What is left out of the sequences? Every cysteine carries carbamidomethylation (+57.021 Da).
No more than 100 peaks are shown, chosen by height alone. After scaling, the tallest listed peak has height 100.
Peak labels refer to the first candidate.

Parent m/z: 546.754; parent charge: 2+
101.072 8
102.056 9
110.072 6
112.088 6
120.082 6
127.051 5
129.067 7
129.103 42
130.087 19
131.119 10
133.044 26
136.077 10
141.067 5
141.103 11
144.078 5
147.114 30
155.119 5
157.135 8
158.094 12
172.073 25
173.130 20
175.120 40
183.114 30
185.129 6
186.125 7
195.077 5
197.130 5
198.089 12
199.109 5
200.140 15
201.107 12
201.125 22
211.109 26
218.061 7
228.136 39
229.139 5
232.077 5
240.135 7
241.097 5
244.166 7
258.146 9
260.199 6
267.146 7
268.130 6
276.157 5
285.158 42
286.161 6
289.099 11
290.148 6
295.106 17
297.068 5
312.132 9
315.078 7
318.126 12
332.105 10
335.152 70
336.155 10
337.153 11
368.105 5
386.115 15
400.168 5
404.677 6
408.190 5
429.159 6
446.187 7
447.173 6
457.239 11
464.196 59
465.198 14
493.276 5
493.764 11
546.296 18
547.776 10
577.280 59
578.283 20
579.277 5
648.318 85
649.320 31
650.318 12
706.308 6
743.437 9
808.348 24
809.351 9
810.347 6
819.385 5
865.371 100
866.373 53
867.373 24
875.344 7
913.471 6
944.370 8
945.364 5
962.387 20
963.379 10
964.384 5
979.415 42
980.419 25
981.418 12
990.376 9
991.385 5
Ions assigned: 175.12 is y1+ +R, 335.15 is y2+ +C, 464.20 is y3+ +Q(+0.98), 577.28 is y4+ +I, 648.32 is y5+ +A, 808.35 is y6+ +C, 404.68 is y6++, 865.37 is y7+ +G, 979.42 is y8+ +N, 228.14 is b2+ +IN, 285.16 is b3+ +G, 158.09 is y1-NH3+, 318.13 is y2-NH3+, 446.19 is y3-H2O+, 447.17 is y3-NH3+, 962.39 is y8-NH3+, 211.11 is b2-NH3+, 267.15 is b3-H2O+, 268.13 is b3-NH3+, 200.14 is a2+, 144.08 is int(NG-CO), 157.14 is int(AI-CO), 172.07 is int(NG), 185.13 is int(AI), 218.06 is int(GC), 232.08 is int(CA), 289.10 is int(GCA), 332.11 is int(NGC), 112.09 is Imm-R-NH3, 133.04 is Imm-C(cam), 229.14 is b2+ 13C, 286.16 is b3+ 13C, 336.16 is y2+ 13C, 465.20 is y3+ 13C, 578.28 is y4+ 13C, 649.32 is y5+ 13C, 650.32 is y5+ 13C2, 809.35 is y6+ 13C, 810.35 is y6+ 13C2, 866.37 is y7+ 13C, 867.37 is y7+ 13C2, 980.42 is y8+ 13C, 981.42 is y8+ 13C2
ID: INGCAIQ(+0.98)CR (prob. 0.99)
Share of listed intensity explained: 65% | Backbone bonds with an ion: 8 of 8 | Species: Homo sapiens | Precursor neutral mass: 1091.493 Da | Residues the ladder does not order: none

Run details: Origin (species): Homo sapiens. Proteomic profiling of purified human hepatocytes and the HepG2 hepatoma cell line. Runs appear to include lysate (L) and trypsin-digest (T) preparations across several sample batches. Sample conditions: method: Q Exactive, LC-MS/MS. The digest was prepared with trypsin. The data were collected using HCD fragmentation.